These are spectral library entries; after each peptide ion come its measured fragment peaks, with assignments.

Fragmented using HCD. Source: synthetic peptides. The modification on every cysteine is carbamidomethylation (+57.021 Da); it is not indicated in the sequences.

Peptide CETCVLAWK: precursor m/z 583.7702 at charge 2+
```
pico m/z 129.102, int. 63 "y1-H2O+";
pico m/z 130.086, int. 17 "y1-NH3+";
pico m/z 133.043, int. 58 "a1+";
pico m/z 147.113, int. 146 "y1+";
pico m/z 159.092, int. 19 "imm. W";
pico m/z 199.052, int. 15;
pico m/z 199.071, int. 74;
pico m/z 262.085, int. 194 "a2+";
pico m/z 272.070, int. 22 "b2-H2O+";
pico m/z 273.053, int. 12;
pico m/z 290.043, int. 14;
pico m/z 290.080, int. 415 "b2+";
pico m/z 333.192, int. 183 "y2+";
pico m/z 374.106, int. 15;
pico m/z 391.127, int. 106 "b3+";
pico m/z 404.229, int. 232 "y3+";
pico m/z 425.117, int. 12;
pico m/z 439.234, int. 36 "y7++";
pico m/z 439.741, int. 16;
pico m/z 490.199, int. 13 "int. ETCV";
pico m/z 517.314, int. 152 "y4+";
pico m/z 520.318, int. 29;
pico m/z 527.829, int. 12;
pico m/z 530.249, int. 12;
pico m/z 533.147, int. 15 "b4-H2O+";
pico m/z 542.193, int. 20;
pico m/z 551.161, int. 35 "b4+";
pico m/z 553.266, int. 15;
pico m/z 555.308, int. 31;
pico m/z 556.289, int. 35;
pico m/z 559.222, int. 26;
pico m/z 560.238, int. 36;
pico m/z 562.322, int. 13;
pico m/z 565.759, int. 52;
pico m/z 566.254, int. 94;
pico m/z 566.853, int. 12;
pico m/z 567.274, int. 21;
pico m/z 574.306, int. 91;
pico m/z 574.763, int. 1000 "parent-H2O++";
pico m/z 575.750, int. 36;
pico m/z 575.844, int. 57;
pico m/z 577.952, int. 14;
pico m/z 578.293, int. 14;
pico m/z 580.436, int. 16;
pico m/z 616.379, int. 78 "y5+";
pico m/z 622.229, int. 16 "a5+";
pico m/z 633.206, int. 18;
pico m/z 650.226, int. 70 "b5+";
pico m/z 743.331, int. 14;
pico m/z 745.305, int. 18 "b6-H2O+";
pico m/z 746.287, int. 19;
pico m/z 763.314, int. 72 "b6+";
pico m/z 764.307, int. 13;
pico m/z 776.412, int. 166 "y6+";
pico m/z 816.332, int. 26 "b7-H2O+";
pico m/z 817.325, int. 23;
pico m/z 834.346, int. 86 "b7+";
pico m/z 859.440, int. 12 "y7-H2O+";
pico m/z 877.460, int. 606 "y7+";
pico m/z 1003.428, int. 12;
pico m/z 1006.497, int. 46 "y8+";
pico m/z 1020.431, int. 61 "b8+";
pico m/z 1037.545, int. 13;
pico m/z 1039.629, int. 20
```
Confidence: 0.99

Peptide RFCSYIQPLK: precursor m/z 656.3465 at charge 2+
```
pico m/z 101.071, int. 14 "imm. Q";
pico m/z 129.102, int. 105 "y1-H2O+";
pico m/z 130.087, int. 55 "y1-NH3+";
pico m/z 147.113, int. 240 "y1+";
pico m/z 157.109, int. 25;
pico m/z 164.146, int. 17;
pico m/z 183.149, int. 90 "int. PL-CO";
pico m/z 211.144, int. 72 "int. PL";
pico m/z 242.150, int. 30 "int. IQ";
pico m/z 260.197, int. 35 "y2+";
pico m/z 294.410, int. 23;
pico m/z 339.203, int. 12 "int. IQP";
pico m/z 339.239, int. 49 "y3-H2O+";
pico m/z 343.657, int. 13;
pico m/z 357.250, int. 1000 "y3+";
pico m/z 357.656, int. 25 "b5++";
pico m/z 400.202, int. 16;
pico m/z 414.198, int. 137 "b6++";
pico m/z 422.711, int. 19;
pico m/z 464.209, int. 13 "b3+";
pico m/z 467.299, int. 39 "y4-H2O+";
pico m/z 468.281, int. 66 "y4-NH3+";
pico m/z 469.716, int. 12 "b7-NH3++";
pico m/z 478.227, int. 173 "b7++";
pico m/z 485.310, int. 52 "y4+";
pico m/z 518.243, int. 10 "b8-NH3++";
pico m/z 526.754, int. 139 "b8++";
pico m/z 551.240, int. 20 "b4+";
pico m/z 583.294, int. 26 "b9++";
pico m/z 598.398, int. 18 "y5+";
pico m/z 610.851, int. 17;
pico m/z 611.344, int. 17;
pico m/z 626.827, int. 20;
pico m/z 627.332, int. 22;
pico m/z 634.342, int. 18;
pico m/z 635.336, int. 10;
pico m/z 647.343, int. 55 "parent-H2O++";
pico m/z 647.836, int. 410 "parent-NH3++";
pico m/z 651.655, int. 11;
pico m/z 661.094, int. 13;
pico m/z 714.304, int. 157 "b5+";
pico m/z 799.387, int. 27 "a6+";
pico m/z 827.387, int. 217 "b6+";
pico m/z 927.449, int. 63 "a7+";
pico m/z 938.427, int. 23 "b7-NH3+";
pico m/z 955.446, int. 964 "b7+";
pico m/z 1137.586, int. 23 "y9-H2O+";
pico m/z 1155.581, int. 14 "y9+";
pico m/z 1165.583, int. 189 "b9+";
pico m/z 1183.589, int. 30;
pico m/z 1252.643, int. 12
```
Confidence: 0.99

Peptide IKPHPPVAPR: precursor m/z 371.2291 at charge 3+
```
pico m/z 110.071, int. 16 "imm. H";
pico m/z 120.081, int. 42;
pico m/z 129.102, int. 842;
pico m/z 141.102, int. 20 "int. AP-CO";
pico m/z 162.091, int. 19;
pico m/z 166.061, int. 110;
pico m/z 169.097, int. 25 "int. AP";
pico m/z 175.119, int. 19 "y1+";
pico m/z 191.117, int. 35;
pico m/z 197.165, int. 27;
pico m/z 201.098, int. 12;
pico m/z 207.124, int. 51 "int. PH-CO";
pico m/z 225.159, int. 18 "b2-NH3+";
pico m/z 235.119, int. 617 "int. PH";
pico m/z 238.653, int. 18 "b4++";
pico m/z 242.186, int. 74 "b2+";
pico m/z 270.169, int. 71 "y5++";
pico m/z 287.176, int. 29 "b5++";
pico m/z 303.178, int. 49;
pico m/z 318.695, int. 775 "y6++";
pico m/z 328.190, int. 34;
pico m/z 335.699, int. 17;
pico m/z 340.516, int. 13;
pico m/z 343.211, int. 17 "y3+";
pico m/z 345.855, int. 13;
pico m/z 349.524, int. 362;
pico m/z 363.214, int. 31 "int. KPH";
pico m/z 364.542, int. 14;
pico m/z 364.861, int. 29;
pico m/z 365.195, int. 32;
pico m/z 365.552, int. 13 "parent-NH3+++";
pico m/z 365.852, int. 22;
pico m/z 378.219, int. 14;
pico m/z 387.224, int. 108 "y7++";
pico m/z 391.209, int. 116;
pico m/z 426.247, int. 24;
pico m/z 429.242, int. 27;
pico m/z 432.740, int. 12;
pico m/z 435.751, int. 1000 "y8++";
pico m/z 441.245, int. 49;
pico m/z 442.277, int. 21 "y4+";
pico m/z 446.746, int. 118;
pico m/z 454.756, int. 13;
pico m/z 459.271, int. 22 "b4-NH3+";
pico m/z 461.239, int. 34;
pico m/z 468.748, int. 13;
pico m/z 470.732, int. 15;
pico m/z 472.215, int. 18;
pico m/z 473.285, int. 48;
pico m/z 476.297, int. 132 "b4+";
pico m/z 481.763, int. 23;
pico m/z 491.289, int. 16 "y9-NH3++";
pico m/z 499.243, int. 75;
pico m/z 499.802, int. 227 "y9++";
pico m/z 500.745, int. 33;
pico m/z 505.767, int. 26;
pico m/z 507.733, int. 32;
pico m/z 511.264, int. 29;
pico m/z 520.280, int. 64;
pico m/z 528.291, int. 18 "int. PHPPV";
pico m/z 539.330, int. 143 "y5+";
pico m/z 573.338, int. 69;
pico m/z 636.383, int. 775 "y6+";
pico m/z 696.343, int. 21
```
Confidence: 0.99

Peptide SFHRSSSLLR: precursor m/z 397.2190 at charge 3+
```
pico m/z 110.072, int. 22 "imm. H";
pico m/z 120.081, int. 47 "imm. F";
pico m/z 162.092, int. 16;
pico m/z 175.119, int. 46 "y1+";
pico m/z 207.113, int. 469 "a2+";
pico m/z 235.108, int. 43 "b2+";
pico m/z 264.638, int. 24 "b4++";
pico m/z 288.204, int. 30 "y2+";
pico m/z 308.154, int. 17 "b5++";
pico m/z 319.186, int. 286 "y8+++";
pico m/z 342.665, int. 11 "b6-H2O++";
pico m/z 351.670, int. 18 "b6++";
pico m/z 354.157, int. 12 "b3-H2O+";
pico m/z 368.209, int. 166 "y9+++";
pico m/z 372.165, int. 11 "b3+";
pico m/z 375.538, int. 20;
pico m/z 379.538, int. 44;
pico m/z 385.213, int. 20;
pico m/z 386.181, int. 11 "b7-H2O++";
pico m/z 391.217, int. 94 "parent-H2O+++";
pico m/z 395.187, int. 13 "b7++";
pico m/z 401.287, int. 27 "y3+";
pico m/z 409.746, int. 129 "y7++";
pico m/z 469.271, int. 31 "y8-H2O++";
pico m/z 469.765, int. 52 "y8-NH3++";
pico m/z 471.752, int. 18;
pico m/z 478.276, int. 1000 "y8++";
pico m/z 488.320, int. 38 "y4+";
pico m/z 551.811, int. 83 "y9++";
pico m/z 575.353, int. 13 "y5+";
pico m/z 662.385, int. 21 "y6+"
```
Confidence: 0.99